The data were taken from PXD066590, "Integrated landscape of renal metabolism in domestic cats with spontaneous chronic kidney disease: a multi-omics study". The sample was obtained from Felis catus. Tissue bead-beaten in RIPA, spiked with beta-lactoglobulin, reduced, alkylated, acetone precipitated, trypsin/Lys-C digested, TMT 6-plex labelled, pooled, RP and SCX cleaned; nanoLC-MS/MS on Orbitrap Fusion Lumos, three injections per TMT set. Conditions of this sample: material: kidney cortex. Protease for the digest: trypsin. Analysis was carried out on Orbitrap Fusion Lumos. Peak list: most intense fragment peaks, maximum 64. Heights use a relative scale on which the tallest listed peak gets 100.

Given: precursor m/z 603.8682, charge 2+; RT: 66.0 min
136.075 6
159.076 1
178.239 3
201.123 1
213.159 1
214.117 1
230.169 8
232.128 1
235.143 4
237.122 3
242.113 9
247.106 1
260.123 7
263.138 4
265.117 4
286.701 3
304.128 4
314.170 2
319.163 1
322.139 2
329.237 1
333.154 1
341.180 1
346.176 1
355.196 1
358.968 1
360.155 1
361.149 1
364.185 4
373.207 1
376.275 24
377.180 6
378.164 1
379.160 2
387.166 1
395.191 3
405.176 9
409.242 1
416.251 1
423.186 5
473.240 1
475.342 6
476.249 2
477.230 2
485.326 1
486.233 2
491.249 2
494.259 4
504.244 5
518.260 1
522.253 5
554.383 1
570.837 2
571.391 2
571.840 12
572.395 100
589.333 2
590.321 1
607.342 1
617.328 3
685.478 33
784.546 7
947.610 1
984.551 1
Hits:
#1 TGTYVLPVK(+229.16) (0.99)
Chemical formula: C54[13C]4H96N11[15N]O15
Mass error: -0.3 ppm
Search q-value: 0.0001
Protein's organism: Felis catus
Neutral mass: 1205.722 Da
Order taken from the database: T1-G2
Assigned peaks: 376.28 y1, 475.34 y2, 572.40 y3, 685.48 y4, 784.55 y5, 947.61 y6, 159.08 b2, 260.12 b3, 423.19 b4, 522.25 b5, 554.38 y3-H2O, 242.11 b3-H2O, 405.18 b4-H2O, 504.24 b5-H2O, 617.33 b6-H2O, 232.13 a3, 395.19 a4, 494.26 a5, 213.16 internal-VL, 235.14 internal-YV-CO, 237.12 internal-TY-CO, 247.11 internal-TY-H2O, 263.14 internal-YV, 265.12 internal-TY, 304.13 internal-GTY-H2O, 322.14 internal-GTY, 346.18 internal-TYV-H2O, 364.19 internal-TYV, 136.08 Imm-Y, 230.17 tag ion